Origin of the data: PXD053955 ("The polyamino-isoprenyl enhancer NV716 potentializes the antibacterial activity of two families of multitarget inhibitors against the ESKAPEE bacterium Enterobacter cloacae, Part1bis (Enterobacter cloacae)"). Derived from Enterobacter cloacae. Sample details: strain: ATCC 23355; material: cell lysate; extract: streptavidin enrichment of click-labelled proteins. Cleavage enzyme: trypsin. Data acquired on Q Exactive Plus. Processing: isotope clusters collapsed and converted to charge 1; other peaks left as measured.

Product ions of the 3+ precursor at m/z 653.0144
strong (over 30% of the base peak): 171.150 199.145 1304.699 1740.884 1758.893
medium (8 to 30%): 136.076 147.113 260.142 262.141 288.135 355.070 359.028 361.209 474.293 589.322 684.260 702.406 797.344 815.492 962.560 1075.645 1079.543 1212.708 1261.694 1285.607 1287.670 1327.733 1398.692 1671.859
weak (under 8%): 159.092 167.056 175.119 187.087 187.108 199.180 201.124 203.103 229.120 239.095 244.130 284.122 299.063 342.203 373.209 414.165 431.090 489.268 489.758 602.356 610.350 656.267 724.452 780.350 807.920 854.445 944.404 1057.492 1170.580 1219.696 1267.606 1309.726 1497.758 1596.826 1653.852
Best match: VVSGGTEN(+0.98)HLFLLDLVDK (confidence 95%)
Chemical formula: C88H141N21O29
Precursor error: +0.5 ppm
Explained intensity: 57%
Bond coverage: 14 of 17
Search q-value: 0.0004
Observed mass: 1956.021 Da
Order not shown by the fragments: G5-E7
Matched peaks:
y1: 147.11
a2: 171.15
internal-VS: 187.11
b2: 199.15
internal-LD-CO: 201.12
internal-LD: 229.12
y2-H2O: 244.13
y2: 262.14
internal-LLD: 342.20
y3: 361.21
y4: 474.29
y5: 589.32
y6: 702.41
y14 2+: 807.92
y7: 815.49
y8: 962.56
y9: 1075.65
y10: 1212.71
y11-H2O: 1309.73
y11: 1327.73
b15: 1596.83
y15-H2O: 1653.85
y15: 1671.86
y16-H2O: 1740.88
y16: 1758.89